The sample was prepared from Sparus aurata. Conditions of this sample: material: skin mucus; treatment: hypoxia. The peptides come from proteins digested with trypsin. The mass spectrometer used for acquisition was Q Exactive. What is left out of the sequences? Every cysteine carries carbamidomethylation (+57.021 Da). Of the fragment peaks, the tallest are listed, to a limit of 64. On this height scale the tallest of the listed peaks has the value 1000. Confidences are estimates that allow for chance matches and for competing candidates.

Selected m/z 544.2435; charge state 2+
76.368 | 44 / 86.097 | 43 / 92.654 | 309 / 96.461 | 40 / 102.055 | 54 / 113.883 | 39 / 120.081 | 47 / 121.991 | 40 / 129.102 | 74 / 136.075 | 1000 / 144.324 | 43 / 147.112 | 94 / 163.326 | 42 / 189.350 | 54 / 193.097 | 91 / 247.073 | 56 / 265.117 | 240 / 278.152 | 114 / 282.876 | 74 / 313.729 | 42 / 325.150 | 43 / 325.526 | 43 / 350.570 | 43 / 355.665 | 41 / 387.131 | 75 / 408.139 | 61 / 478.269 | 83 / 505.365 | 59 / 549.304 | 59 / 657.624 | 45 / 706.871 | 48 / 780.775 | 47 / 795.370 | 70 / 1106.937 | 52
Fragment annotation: 136.075 = Y immonium | 265.117 = a2 | 278.152 = y2 | 147.112 = y1 | 478.269 = y4 | 129.102 = y1-H2O | 795.370 = y7 | 408.139 = b3 | 549.304 = y5 | 247.073 = internal DM | 102.055 = E immonium | 86.097 = L/I immonium
Call: YEDMASLMK
ID confidence: 99%
Elemental formula: C46H74N10O16S2
Monoisotopic mass: 1086.4726 Da
Mass error: -0.1 ppm
Intensity explained: 59%
Residues whose order the peaks leave open: Y1-E2, S6-L7